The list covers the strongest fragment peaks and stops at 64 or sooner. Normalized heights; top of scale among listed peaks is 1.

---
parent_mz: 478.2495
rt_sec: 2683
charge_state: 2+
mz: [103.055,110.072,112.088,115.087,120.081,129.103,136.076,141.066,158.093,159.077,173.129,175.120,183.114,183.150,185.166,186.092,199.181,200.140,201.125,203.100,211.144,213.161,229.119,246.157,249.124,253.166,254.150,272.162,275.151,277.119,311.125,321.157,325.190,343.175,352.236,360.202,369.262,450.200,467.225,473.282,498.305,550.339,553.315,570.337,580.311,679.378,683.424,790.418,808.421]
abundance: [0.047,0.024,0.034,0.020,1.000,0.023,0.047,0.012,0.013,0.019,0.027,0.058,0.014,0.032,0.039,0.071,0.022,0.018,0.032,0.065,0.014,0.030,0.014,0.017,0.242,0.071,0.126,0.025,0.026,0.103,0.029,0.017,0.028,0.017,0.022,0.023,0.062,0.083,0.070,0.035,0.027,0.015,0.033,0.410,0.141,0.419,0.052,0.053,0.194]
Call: FEVIRYE
Probability: 99%
Modified residues: none
Theoretical neutral mass: 954.4811 Da
Precursor mass error: +3.5 ppm
Matched intensity: 59%
Backbone bonds with an ion: 4 of 6
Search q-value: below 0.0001
Observed mass: 954.484 Da
Order not fixed by the main ion series: F1-E2, Y6-E7
Annotated peaks: 112.09 immonium R-NH3, 120.08 immonium F, 136.08 immonium Y, 185.17 internal VI-CO, 201.13 internal EV-CO, 213.16 internal VI, 229.12 internal EV, 249.12 a2, 277.12 b2, 311.13 y2, 369.26 internal VIR, 450.20 y3-NH3, 467.23 y3, 498.31 internal EVIR, 580.31 y4, 679.38 y5
Likely also present: ASLLPLNAR, 2+, precursor 477.79. Ions: 159.08 b2, 175.12 y1, 246.16 y2, 272.16 b3, 360.20 y3, 473.28 y4, 570.34 y5, 683.42 y6

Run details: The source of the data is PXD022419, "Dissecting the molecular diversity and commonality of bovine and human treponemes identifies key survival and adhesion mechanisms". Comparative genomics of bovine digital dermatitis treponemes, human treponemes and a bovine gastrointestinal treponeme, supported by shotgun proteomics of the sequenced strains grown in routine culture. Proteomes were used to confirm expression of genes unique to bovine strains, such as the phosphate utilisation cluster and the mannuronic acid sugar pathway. Recorded for this sample: material: cell pellet. The peptides come from proteins digested with trypsin. Mass spectrometer used: Q Exactive.